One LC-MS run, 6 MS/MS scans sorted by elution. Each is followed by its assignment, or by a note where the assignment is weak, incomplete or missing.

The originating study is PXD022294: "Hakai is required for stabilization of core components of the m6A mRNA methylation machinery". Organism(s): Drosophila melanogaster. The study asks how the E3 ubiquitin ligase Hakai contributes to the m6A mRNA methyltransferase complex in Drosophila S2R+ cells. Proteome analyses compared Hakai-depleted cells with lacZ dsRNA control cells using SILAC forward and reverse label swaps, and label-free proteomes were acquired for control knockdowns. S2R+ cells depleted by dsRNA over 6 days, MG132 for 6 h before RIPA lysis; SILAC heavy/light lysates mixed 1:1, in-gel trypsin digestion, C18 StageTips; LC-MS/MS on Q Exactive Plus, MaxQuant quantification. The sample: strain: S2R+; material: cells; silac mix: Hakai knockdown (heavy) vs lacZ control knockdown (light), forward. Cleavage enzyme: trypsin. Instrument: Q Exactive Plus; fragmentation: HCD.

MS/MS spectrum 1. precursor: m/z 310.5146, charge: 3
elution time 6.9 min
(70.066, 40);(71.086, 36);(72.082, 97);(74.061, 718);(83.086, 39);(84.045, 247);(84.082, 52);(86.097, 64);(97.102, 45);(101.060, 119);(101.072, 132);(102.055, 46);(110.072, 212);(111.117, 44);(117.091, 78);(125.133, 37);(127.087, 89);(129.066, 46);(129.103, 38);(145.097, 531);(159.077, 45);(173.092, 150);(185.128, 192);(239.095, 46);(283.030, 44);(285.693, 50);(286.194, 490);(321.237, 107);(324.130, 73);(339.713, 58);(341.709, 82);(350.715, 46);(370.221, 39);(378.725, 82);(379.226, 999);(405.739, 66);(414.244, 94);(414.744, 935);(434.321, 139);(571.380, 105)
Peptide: TAGEHLK[Label:13C(6)15N(2)]R[Label:13C(6)15N(4)]
Estimated confidence: 0.99
Modified residues: a heavy SILAC label on K7 and a heavy SILAC label on R8
Calculated mass: 928.5209 Da
Order taken from the database: none
Matched peaks: [(185.128, "y1"), (321.237, "y2"), (434.321, "y3"), (571.380, "y4"), (286.194, "y4^2"), (350.715, "y5^2"), (379.226, "y6^2"), (414.744, "y7^2"), (173.092, "b2"), (341.709, "y5-18^2"), (370.221, "y6-18^2"), (405.739, "y7-18^2"), (74.061, "a1"), (145.097, "a2"), (101.072, "int. AG-28"), (129.066, "int. AG"), (324.130, "int. GEH"), (84.045, "imm. E-18"), (86.097, "imm. L/I"), (102.055, "imm. E"), (110.072, "imm. H")]

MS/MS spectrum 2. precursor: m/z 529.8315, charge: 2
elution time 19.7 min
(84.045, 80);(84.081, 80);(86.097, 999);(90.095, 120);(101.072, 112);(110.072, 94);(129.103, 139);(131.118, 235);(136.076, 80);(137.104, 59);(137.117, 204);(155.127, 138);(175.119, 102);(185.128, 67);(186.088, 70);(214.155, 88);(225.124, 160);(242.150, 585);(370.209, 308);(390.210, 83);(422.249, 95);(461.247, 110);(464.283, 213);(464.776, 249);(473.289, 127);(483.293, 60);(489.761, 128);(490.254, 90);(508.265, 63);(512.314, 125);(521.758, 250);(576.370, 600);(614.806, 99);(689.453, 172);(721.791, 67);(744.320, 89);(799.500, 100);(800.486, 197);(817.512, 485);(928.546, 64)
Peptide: IQQIPSTK[Label:13C(6)15N(2)]K[Label:13C(6)15N(2)]
Estimated confidence: 0.99
Modified residues: a heavy SILAC label on K8 and a heavy SILAC label on K9
Calculated mass: 1057.6466 Da
Order taken from the database: P5-K8
Matched peaks: [(155.127, "y1"), (576.370, "y5"), (689.453, "y6"), (817.512, "y7"), (473.289, "y8^2"), (242.150, "b2"), (370.209, "b3"), (483.293, "b4"), (137.117, "y1-18"), (799.500, "y7-18"), (800.486, "y7-17"), (928.546, "y8-17"), (464.283, "y8-18^2"), (464.776, "y8-17^2"), (225.124, "b2-17"), (214.155, "a2"), (422.249, "int. PSTK[Label:13C(6)15N(2)]"), (84.045, "imm. Q-17"), (86.097, "imm. L/I"), (101.072, "imm. Q")]

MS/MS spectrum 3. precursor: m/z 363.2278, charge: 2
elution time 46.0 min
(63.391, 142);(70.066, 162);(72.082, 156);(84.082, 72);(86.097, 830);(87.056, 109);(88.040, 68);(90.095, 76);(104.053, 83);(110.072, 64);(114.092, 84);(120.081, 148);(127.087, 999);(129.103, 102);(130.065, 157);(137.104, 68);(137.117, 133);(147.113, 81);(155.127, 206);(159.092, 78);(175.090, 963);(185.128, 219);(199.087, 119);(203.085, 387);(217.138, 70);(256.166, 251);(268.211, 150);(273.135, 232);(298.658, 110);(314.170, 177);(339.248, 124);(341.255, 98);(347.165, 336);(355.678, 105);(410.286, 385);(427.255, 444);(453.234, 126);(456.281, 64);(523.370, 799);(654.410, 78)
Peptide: AMIAAIK[Label:13C(6)15N(2)]
Estimated confidence: 0.99
Modified residues: a heavy SILAC label on K7
Calculated mass: 724.4397 Da
Order taken from the database: none
Matched peaks: [(155.127, "y1"), (268.211, "y2"), (339.248, "y3"), (410.286, "y4"), (523.370, "y5"), (654.410, "y6"), (203.085, "b2"), (137.117, "y1-18"), (175.090, "a2"), (185.128, "int. IA"), (256.166, "int. IAA"), (86.097, "imm. L/I"), (104.053, "imm. M")]

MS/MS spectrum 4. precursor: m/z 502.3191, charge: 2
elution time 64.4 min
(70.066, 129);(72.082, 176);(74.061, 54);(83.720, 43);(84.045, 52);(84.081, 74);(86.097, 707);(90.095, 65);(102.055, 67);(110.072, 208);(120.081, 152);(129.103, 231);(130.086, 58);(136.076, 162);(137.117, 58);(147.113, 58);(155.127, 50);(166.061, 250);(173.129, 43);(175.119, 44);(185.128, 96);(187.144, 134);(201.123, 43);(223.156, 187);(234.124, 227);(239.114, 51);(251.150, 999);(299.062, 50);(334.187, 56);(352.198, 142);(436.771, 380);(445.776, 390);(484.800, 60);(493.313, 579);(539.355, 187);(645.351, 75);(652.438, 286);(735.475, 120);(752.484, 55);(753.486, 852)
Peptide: LHTLGLLAR[Label:13C(6)15N(4)]
Estimated confidence: 0.99
Modified residues: a heavy SILAC label on R9
Calculated mass: 1002.6214 Da
Order taken from the database: G5-A8
Matched peaks: [(185.128, "y1"), (539.355, "y5"), (652.438, "y6"), (753.486, "y7"), (445.776, "y8^2"), (251.150, "b2"), (352.198, "b3"), (735.475, "y7-18"), (436.771, "y8-18^2"), (334.187, "b3-18"), (223.156, "a2"), (493.313, "parent-18^2"), (239.114, "int. HT"), (74.061, "imm. T"), (86.097, "imm. L/I"), (110.072, "imm. H")]

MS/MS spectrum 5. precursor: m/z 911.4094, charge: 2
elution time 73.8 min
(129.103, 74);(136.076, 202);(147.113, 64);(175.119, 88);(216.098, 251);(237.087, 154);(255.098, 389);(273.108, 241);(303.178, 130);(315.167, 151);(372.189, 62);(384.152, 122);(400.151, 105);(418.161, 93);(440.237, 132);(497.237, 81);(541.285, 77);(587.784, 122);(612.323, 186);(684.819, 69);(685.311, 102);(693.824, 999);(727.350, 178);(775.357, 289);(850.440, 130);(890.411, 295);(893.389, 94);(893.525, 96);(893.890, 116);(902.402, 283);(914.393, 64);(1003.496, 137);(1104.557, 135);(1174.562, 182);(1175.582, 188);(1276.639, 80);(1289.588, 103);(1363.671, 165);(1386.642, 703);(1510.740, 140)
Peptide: [Acetyl]-ETYPDGNLYDATHGAR
Estimated confidence: 0.85
Modified residues: acetylation on the N-terminus
Calculated mass: 1820.7966 Da
Order taken from the database: E1-T2, G6-N7, G14-A15
Matched peaks: [(175.119, "y1"), (303.178, "y3"), (440.237, "y4"), (541.285, "y5"), (612.323, "y6"), (727.350, "y7"), (890.411, "y8"), (1003.496, "y9"), (1174.562, "y11"), (587.784, "y11^2"), (1289.588, "y12"), (1386.642, "y13"), (693.824, "y13^2"), (775.357, "y14^2"), (273.108, "b2"), (684.819, "y13-18^2"), (685.311, "y13-17^2"), (255.098, "b2-18"), (418.161, "b3-18"), (914.393, "b8-18"), (902.402, "parent-18^2"), (384.152, "int. PDGN"), (497.237, "int. PDGNL"), (136.076, "imm. Y")]

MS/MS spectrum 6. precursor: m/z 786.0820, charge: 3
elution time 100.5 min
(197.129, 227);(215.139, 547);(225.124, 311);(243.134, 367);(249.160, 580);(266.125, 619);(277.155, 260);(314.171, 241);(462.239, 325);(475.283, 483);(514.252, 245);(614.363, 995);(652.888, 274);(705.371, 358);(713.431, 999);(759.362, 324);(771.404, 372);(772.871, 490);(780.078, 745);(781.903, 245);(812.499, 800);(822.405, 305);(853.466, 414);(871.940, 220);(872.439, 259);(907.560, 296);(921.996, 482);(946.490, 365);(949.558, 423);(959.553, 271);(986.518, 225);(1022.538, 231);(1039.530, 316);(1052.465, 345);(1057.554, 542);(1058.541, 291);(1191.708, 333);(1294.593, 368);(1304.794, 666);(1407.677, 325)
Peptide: no peptide assigned